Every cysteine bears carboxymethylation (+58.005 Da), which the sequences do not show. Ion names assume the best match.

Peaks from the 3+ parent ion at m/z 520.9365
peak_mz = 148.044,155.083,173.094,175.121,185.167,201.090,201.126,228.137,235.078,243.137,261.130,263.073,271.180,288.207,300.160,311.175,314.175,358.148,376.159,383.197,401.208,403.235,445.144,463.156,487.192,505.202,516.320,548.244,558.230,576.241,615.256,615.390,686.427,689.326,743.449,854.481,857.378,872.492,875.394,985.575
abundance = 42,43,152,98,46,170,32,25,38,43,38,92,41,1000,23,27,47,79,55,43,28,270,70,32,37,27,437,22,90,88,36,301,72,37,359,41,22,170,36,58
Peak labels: y1 (175.121) | y2 (288.207) | y3 (403.235) | y4 (516.320) | y5 (615.390) | y6 (686.427) | y7 (743.449) | y8 (872.492) | y9 (985.575) | b2 (201.090) | b3 (314.175) | b5 (576.241) | b6 (689.326) | b8 (875.394) | y2-NH3 (271.180) | y8-H2O (854.481) | b5-H2O (558.230) | b8-H2O (857.378) | a2 (173.094) | a5 (548.244) | int GAV (228.137) | int S(fo)M(ox)-CO (235.078) | int EI (243.137) | int M(ox)L (261.130) | int S(fo)M(ox) (263.073) | int LEG (300.160) | int IS(fo)M(ox)-H2O (358.148) | int IS(fo)M(ox) (376.159) | int EIS(fo)M(ox) (505.202)
Proposed peptides:
1. AEIS(fo)M(ox)LEGAVLDIR	probable
Calculated monoisotopic mass: 1559.7865 Da | Error: +0.7 ppm | Matched intensity: 90% | Backbone bonds with an ion: 11 of 13 | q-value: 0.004 | From protein: Glutathione S-transferase class-mu 26 kDa isozyme (P08515) | Protein positions: 90-103 | Species: Schistosoma japonicum | Measured neutral mass: 1559.788 Da | Stretches of unproven order: A1-E2, S4-M5

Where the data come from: Material from Rattus norvegicus was analysed. Digestion was done with trypsin. Instrument: Orbitrap Fusion.